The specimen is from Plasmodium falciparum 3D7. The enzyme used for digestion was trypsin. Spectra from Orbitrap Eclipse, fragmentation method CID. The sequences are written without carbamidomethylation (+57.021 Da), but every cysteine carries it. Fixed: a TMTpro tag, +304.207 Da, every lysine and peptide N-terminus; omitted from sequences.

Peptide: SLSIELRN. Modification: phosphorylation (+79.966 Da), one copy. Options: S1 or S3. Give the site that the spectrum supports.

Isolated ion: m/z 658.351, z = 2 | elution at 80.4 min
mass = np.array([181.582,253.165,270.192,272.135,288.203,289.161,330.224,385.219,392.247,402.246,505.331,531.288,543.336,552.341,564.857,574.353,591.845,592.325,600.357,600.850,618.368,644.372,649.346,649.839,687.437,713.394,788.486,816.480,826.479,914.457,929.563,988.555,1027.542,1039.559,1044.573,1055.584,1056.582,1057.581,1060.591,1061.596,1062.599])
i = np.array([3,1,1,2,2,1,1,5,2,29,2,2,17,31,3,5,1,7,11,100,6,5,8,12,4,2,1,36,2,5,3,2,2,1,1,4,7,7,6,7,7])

The modification must be on S3, not on S1, to fit b1 at 392.247 and b2 at 505.331. S3 carries the modification: SLS(+79.97)IELRN.

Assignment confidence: firm, 99%
Assignments:
mz,ion
289.161,y2
402.246,y3
531.288,y4
644.372,y5
392.247,b1
505.331,b2
914.457,b5
1027.542,b6
592.325,b7²⁺
272.135,y2-NH3
385.219,y3-NH3
713.394,y6-H3PO4
826.479,y7-H3PO4
574.353,b3-H3PO4
687.437,b4-H3PO4
816.480,b5-H3PO4
929.563,b6-H3PO4
543.336,b7-H3PO4²⁺
649.346,p-H2O²⁺
649.839,p-NH3²⁺
270.192,int. LR